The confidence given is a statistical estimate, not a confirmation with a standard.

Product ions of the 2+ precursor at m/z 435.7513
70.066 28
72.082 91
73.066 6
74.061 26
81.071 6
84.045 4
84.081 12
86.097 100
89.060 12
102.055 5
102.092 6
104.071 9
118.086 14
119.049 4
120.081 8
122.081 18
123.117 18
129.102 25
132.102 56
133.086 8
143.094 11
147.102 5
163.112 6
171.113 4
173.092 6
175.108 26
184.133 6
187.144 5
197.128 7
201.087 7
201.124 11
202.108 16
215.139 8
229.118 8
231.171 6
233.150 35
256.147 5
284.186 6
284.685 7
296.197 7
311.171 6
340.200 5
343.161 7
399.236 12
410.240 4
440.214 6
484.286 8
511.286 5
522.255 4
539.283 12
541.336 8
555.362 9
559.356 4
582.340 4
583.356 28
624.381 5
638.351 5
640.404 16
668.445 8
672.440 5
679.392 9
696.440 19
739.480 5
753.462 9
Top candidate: VENPVVTL (confidence 99%)
Modified residues: none | Elemental formula: C39H67N9O13 | Mass error: +2.5 ppm | Matched intensity: 51% | Cleavages seen: 6 of 7 | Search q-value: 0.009 | Taxon: Homo sapiens
Peak assignments:
86.097	immonium L/I
72.082	immonium V
132.102	y1+
233.150	y2+
70.066	immonium P
74.061	immonium T
539.283	b5+
201.124	a2+
229.118	b2+
215.139	y2-H2O+
296.197	int. PVV
343.161	b3+
197.128	int. PV
440.214	b4+
311.171	int. NPV
102.055	immonium E
638.351	b6+
511.286	a5+
84.045	immonium E-H2O
522.255	b5-NH3+
410.240	int. NPVV

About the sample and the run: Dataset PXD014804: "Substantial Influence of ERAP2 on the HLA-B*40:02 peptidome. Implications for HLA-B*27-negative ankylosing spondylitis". The sample analysed here came from Homo sapiens. Sample details: strain: HMy2.C1R transfected with HLA-B*40:02; material: B lymphoblastoid cells; extract: HLA class I-bound peptides (W6/32 immunoaffinity, acid elution). A protease was not used on the sample before the peptides were measured. The mass spectrometer used was Q Exactive, with HCD as the fragmentation method.